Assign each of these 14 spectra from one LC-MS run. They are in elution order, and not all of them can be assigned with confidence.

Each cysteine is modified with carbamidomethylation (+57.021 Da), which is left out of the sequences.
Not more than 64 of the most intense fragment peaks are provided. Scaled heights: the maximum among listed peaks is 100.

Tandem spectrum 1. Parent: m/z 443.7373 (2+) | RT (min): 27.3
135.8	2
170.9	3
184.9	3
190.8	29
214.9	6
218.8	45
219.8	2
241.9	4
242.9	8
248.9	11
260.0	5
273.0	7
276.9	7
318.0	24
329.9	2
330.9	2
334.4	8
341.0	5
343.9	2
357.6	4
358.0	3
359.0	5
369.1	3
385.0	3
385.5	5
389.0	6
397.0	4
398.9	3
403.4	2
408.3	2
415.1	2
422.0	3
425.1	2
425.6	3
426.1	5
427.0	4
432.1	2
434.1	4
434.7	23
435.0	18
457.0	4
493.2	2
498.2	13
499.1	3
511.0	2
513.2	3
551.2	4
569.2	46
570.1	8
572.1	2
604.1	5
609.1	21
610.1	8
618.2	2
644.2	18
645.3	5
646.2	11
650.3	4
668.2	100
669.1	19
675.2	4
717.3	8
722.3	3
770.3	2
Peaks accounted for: 190.8 (a2), 218.8 (b2), 318.0 (b3), 389.0 (b4), 397.0 (y3), 434.7 (precursor-H2O^2), 498.2 (y4), 499.1 (y4 isotope), 551.2 (y5-H2O), 569.2 (y5), 570.1 (y5 isotope), 650.3 (y6-H2O), 668.2 (y6), 669.1 (y6 isotope), 722.3 (b7-H2O)
First choice: AFVATYSK
Confidence: 0.75
Alternatives: none close

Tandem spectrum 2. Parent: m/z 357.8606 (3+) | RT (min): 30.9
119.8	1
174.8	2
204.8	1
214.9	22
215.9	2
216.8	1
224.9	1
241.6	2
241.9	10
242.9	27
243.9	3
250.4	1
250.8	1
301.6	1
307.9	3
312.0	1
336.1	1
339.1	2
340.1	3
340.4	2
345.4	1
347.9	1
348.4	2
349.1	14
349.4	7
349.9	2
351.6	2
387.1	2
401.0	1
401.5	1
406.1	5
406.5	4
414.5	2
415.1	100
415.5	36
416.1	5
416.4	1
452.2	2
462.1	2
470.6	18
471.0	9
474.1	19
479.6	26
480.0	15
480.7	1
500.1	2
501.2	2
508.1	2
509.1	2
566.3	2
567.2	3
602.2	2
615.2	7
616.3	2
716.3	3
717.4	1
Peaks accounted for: -
First choice: unassigned

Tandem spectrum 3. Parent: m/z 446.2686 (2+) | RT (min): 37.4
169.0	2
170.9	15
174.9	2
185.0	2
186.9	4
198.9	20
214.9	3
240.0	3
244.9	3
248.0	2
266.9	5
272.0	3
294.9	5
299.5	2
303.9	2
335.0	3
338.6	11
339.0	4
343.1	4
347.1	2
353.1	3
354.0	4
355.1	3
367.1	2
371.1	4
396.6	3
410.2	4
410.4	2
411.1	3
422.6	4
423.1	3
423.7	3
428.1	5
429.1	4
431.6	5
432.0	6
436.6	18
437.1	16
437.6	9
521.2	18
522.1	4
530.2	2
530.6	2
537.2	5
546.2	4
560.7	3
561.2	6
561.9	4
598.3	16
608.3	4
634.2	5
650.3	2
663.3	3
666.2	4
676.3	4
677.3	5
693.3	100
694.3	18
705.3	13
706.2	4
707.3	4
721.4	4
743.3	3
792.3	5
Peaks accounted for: 170.9 (a2), 198.9 (b2), 248.0 (y2), 343.1 (y3-H2O), 437.1 (precursor-H2O^2), 546.2 (y5), 693.3 (y6), 694.3 (y6 isotope), 792.3 (y7)
First choice: VVFNAITK
Confidence: 0.65
Alternatives: none close

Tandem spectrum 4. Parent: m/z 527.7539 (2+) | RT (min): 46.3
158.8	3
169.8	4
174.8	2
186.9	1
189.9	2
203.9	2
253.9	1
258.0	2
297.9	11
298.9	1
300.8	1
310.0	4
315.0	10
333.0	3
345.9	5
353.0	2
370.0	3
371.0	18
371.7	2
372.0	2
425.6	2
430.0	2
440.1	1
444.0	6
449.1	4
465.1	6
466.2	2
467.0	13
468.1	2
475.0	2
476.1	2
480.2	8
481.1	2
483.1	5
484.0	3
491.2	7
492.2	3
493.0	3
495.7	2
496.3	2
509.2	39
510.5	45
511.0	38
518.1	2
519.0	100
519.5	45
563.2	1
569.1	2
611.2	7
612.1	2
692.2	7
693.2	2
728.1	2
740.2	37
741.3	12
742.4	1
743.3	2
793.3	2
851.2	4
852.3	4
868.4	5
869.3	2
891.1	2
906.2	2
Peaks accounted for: 297.9 (b2-NH3), 310.0 (y2), 315.0 (b2), 371.0 (y6^2), 444.0 (b3), 480.2 (y4), 481.1 (y4 isotope), 519.0 (precursor-H2O^2), 519.5 (precursor-NH3^2), 611.2 (y5), 612.1 (y5 isotope), 740.2 (y6), 741.3 (y6 isotope), 851.2 (y7-NH3), 868.4 (y7), 869.3 (y7 isotope)
First choice: WQEMGLYK
Confidence: 0.55
Alternatives: none close

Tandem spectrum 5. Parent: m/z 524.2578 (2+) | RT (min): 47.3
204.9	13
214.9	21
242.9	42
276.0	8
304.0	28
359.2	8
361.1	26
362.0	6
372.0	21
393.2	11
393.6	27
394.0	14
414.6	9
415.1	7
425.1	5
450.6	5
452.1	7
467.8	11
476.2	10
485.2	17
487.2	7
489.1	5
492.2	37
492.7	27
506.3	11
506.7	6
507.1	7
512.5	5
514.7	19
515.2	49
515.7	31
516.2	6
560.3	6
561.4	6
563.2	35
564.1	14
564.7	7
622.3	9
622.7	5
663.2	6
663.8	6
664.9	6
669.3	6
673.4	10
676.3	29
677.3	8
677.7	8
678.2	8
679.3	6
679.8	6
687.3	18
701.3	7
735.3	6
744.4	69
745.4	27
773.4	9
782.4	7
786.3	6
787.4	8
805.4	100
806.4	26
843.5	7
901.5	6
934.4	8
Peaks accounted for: 214.9 (a2), 242.9 (b2), 361.1 (y2), 362.0 (y2 isotope), 372.0 (b3), 467.8 (y7^2), 476.2 (y3), 485.2 (b4), 515.2 (precursor-H2O^2), 563.2 (y4), 564.1 (y4 isotope), 669.3 (b6-H2O), 676.3 (y5), 677.3 (y5 isotope), 687.3 (b6), 787.4 (y6-H2O), 805.4 (y6), 806.4 (y6 isotope), 934.4 (y7)
First choice: IEELSDWR
Confidence: 0.95
Alternatives: none close

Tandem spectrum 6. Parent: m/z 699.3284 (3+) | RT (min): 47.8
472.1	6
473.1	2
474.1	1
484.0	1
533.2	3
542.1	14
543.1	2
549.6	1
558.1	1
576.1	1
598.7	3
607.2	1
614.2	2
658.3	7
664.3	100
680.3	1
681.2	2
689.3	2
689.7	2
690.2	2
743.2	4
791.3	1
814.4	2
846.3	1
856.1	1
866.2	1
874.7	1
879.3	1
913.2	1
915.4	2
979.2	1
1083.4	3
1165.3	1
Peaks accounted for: -
First choice: unidentified

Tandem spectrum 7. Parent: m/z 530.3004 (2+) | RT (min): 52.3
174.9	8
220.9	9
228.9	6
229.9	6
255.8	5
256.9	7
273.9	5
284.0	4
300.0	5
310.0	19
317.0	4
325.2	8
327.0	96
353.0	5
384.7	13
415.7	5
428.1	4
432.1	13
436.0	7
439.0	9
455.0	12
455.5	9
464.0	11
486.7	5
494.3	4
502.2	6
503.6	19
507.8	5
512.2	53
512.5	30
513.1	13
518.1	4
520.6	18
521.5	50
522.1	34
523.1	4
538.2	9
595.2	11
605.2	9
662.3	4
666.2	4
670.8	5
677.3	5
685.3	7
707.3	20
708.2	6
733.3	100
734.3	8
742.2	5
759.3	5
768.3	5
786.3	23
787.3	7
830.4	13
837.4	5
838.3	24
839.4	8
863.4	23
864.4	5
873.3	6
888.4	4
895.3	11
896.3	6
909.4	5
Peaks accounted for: 229.9 (y2), 284.0 (b3), 310.0 (y3-NH3), 327.0 (y3), 455.0 (y5), 521.5 (precursor-H2O^2), 522.1 (precursor-NH3^2), 605.2 (b6), 662.3 (b7), 733.3 (b8), 734.3 (b8 isotope), 759.3 (y8-NH3), 830.4 (b9), 909.4 (b10-H2O)
First choice: GILHALGAPPN
Confidence: 0.75
Alternatives: none close

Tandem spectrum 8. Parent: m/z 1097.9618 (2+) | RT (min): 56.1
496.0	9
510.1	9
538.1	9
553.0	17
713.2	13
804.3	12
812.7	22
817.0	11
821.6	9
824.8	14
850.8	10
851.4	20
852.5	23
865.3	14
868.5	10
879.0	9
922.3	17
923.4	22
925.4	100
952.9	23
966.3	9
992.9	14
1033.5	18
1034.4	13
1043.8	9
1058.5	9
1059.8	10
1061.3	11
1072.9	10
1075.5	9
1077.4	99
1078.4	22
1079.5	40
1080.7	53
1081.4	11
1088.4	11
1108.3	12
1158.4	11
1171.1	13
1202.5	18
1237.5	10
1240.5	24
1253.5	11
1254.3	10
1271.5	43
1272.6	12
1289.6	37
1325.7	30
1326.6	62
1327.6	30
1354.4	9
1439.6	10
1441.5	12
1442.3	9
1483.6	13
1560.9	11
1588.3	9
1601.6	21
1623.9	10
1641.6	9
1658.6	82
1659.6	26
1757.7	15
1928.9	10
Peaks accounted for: -
First choice: no reliable match

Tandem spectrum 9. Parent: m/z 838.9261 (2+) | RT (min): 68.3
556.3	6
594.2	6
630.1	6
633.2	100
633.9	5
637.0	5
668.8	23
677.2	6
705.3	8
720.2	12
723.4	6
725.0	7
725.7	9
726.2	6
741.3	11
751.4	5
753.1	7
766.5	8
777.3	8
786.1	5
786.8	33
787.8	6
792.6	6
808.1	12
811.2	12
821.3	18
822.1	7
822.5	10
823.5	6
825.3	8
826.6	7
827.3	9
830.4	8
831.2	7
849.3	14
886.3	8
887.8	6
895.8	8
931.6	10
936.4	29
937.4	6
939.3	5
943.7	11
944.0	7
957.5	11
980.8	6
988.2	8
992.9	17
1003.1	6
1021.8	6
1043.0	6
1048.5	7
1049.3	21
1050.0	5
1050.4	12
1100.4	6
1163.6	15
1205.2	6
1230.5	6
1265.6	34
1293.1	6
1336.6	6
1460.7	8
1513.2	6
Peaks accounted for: -
First choice: unassigned

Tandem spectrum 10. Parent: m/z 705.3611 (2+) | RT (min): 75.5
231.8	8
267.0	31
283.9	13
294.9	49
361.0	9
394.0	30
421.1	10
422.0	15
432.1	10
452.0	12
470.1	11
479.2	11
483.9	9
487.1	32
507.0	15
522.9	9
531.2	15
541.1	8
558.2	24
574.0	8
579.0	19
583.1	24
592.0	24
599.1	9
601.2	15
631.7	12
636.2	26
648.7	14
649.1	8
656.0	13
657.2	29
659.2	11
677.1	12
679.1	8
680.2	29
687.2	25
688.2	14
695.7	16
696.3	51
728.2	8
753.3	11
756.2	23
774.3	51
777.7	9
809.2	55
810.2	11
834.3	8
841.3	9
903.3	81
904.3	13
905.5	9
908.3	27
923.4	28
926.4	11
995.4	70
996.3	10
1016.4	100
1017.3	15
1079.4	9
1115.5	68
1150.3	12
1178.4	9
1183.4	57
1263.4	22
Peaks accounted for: 361.0 (y3), 432.1 (y4), 579.0 (y5), 583.1 (b6-H2O or y11-H2O^2), 601.2 (b6), 648.7 (y12^2), 680.2 (y6), 696.3 (precursor-H2O^2), 809.2 (y7), 810.2 (y7 isotope), 908.3 (y8), 995.4 (y9), 996.3 (y9 isotope), 1178.4 (b11), 1183.4 (y11)
First choice: ILGMSVETFAEGR
Confidence: 0.90
Alternatives: none close

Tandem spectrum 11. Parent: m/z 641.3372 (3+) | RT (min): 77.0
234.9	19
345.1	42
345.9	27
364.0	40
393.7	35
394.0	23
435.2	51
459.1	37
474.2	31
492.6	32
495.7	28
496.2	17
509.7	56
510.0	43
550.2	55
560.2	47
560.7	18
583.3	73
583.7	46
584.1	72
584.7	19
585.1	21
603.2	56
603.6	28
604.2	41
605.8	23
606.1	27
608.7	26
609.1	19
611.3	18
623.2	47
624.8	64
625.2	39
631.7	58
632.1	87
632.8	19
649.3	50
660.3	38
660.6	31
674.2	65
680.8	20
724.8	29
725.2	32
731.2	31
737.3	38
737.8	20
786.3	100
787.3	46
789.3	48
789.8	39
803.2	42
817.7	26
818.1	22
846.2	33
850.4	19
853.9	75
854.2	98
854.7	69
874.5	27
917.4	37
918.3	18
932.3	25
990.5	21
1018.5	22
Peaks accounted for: 345.1 (y3), 474.2 (y4), 495.7 (b9^2), 560.2 (b10^2), 603.2 (y5), 608.7 (y11^2), 624.8 (b11^2), 660.3 (b12^2), 674.2 (y6), 725.2 (b13^2), 789.3 (b14^2), 803.2 (y7), 817.7 (b15^2), 874.5 (b16^2), 932.3 (y8), 990.5 (b9)
First choice: LPHPYVLGLEEAEEGLR
Confidence: 0.98
Alternatives: none close

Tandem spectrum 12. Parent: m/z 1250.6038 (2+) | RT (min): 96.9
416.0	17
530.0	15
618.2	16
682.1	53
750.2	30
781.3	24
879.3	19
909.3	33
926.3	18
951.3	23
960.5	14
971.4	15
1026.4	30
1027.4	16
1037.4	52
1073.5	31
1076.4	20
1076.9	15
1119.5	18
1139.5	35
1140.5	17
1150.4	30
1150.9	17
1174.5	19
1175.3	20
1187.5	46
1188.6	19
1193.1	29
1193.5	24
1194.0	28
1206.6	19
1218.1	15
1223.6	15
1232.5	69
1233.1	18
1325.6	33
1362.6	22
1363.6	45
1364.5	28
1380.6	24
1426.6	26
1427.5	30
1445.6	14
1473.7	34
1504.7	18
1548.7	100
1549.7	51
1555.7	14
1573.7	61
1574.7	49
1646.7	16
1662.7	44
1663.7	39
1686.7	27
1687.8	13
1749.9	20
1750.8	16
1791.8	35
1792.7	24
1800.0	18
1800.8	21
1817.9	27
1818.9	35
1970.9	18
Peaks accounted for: -
First choice: not identified

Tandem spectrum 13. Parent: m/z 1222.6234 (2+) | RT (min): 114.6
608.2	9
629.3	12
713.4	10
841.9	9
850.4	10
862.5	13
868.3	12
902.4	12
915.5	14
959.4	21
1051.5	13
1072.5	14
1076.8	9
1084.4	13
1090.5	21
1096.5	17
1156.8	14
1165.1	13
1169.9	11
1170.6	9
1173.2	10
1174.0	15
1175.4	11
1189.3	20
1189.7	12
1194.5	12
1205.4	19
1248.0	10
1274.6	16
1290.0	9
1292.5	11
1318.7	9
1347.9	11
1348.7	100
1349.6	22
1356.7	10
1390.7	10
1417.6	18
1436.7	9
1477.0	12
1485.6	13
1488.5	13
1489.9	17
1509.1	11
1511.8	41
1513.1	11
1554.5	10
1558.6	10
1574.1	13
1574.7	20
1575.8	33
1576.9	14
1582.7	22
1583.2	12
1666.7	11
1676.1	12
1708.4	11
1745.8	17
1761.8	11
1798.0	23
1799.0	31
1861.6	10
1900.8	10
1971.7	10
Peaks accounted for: 862.5 (b8), 1051.5 (y9), 1096.5 (b10), 1175.4 (b11-H2O), 1348.7 (y12), 1349.6 (y12 isotope), 1511.8 (y13), 1582.7 (y14), 1666.7 (b16), 1745.8 (y15)
First choice: EQASLGLYAYPSLMAADILVYR
Confidence: 0.90
Alternatives: none close

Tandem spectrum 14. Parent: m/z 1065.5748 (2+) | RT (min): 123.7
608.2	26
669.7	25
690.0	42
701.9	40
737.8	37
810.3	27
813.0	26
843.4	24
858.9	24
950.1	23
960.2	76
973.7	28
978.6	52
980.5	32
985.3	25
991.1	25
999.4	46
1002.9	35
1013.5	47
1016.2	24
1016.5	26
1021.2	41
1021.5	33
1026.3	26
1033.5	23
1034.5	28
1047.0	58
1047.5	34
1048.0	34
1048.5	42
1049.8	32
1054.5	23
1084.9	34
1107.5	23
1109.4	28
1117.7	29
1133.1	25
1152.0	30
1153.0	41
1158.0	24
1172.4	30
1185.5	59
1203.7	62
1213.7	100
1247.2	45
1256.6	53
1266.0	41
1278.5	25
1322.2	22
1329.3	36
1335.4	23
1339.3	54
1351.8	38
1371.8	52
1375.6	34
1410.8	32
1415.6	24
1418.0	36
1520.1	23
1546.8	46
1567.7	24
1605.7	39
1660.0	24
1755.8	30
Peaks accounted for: -
First choice: not identified

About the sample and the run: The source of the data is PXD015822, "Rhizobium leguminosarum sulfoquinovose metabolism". Species: Rhizobium cf. leguminosarum. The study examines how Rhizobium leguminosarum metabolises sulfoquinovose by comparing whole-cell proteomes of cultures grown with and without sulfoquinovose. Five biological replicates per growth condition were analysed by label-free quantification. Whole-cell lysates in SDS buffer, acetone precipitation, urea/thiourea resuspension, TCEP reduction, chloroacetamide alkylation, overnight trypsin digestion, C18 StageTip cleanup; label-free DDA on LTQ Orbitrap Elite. Sample conditions: material: whole cell lysate; treatment: sulfoquinovose. Digestion of the proteins employed trypsin. The mass spectrometer used was LTQ Orbitrap Elite, with CID as the fragmentation method. Low-resolution MS/MS; allow 0.5 m/z on fragment masses.